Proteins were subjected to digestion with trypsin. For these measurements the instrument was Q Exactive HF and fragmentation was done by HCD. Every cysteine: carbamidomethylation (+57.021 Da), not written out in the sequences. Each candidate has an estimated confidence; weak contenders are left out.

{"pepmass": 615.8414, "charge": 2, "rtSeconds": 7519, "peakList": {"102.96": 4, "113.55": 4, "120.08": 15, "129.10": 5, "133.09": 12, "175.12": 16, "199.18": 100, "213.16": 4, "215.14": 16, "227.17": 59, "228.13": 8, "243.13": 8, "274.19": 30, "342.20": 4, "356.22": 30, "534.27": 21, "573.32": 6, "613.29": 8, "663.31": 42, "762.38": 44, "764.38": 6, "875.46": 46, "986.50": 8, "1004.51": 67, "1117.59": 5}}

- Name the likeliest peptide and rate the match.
  1) LLELVEMEVR: 0.99

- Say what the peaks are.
  175.12 [y1] | 199.18 [a2] | 213.16 [internal-LV] | 215.14 [internal-LE-CO] | 227.17 [b2] | 243.13 [internal-LE] | 274.19 [y2] | 342.20 [internal-ELV] | 356.22 [b3] | 534.27 [y4] | 663.31 [y5] | 762.38 [y6] | 875.46 [y7] | 986.50 [y8-H2O] | 1004.51 [y8] | 1117.59 [y9]